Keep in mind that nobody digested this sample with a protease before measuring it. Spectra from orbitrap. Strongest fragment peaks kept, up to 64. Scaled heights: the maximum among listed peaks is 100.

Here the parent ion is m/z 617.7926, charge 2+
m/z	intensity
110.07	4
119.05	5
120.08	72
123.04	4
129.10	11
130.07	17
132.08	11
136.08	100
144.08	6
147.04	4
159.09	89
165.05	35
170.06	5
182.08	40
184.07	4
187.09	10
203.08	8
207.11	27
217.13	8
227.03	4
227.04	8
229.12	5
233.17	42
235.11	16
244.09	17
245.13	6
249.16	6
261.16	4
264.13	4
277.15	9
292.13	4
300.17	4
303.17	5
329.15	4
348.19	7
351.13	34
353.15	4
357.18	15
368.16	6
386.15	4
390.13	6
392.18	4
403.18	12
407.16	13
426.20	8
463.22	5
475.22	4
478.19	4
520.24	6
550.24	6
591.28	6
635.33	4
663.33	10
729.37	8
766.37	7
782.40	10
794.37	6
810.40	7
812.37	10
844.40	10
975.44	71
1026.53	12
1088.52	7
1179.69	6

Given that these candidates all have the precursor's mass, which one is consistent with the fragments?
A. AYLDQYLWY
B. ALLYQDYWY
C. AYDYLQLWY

A, namely AYLDQYLWY.

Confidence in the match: 0.99
Fragment annotation: imm Y 136.08; imm W 159.09; y1 182.08; a2 207.11; b2 235.11; b3 348.19; internal-LDQ 357.18; y2 368.16; internal-YLD 392.18; internal-DQY 407.16; b4 463.22; internal-YLDQ 520.24; b5 591.28
Likely co-fragmented peptide: FIMDRFPFY (2+), giving b2 261.16; y2 329.15; y3 426.20; b5 663.33; y5 729.37; b6 810.40; y6 844.40; y7 975.44; y8 1088.52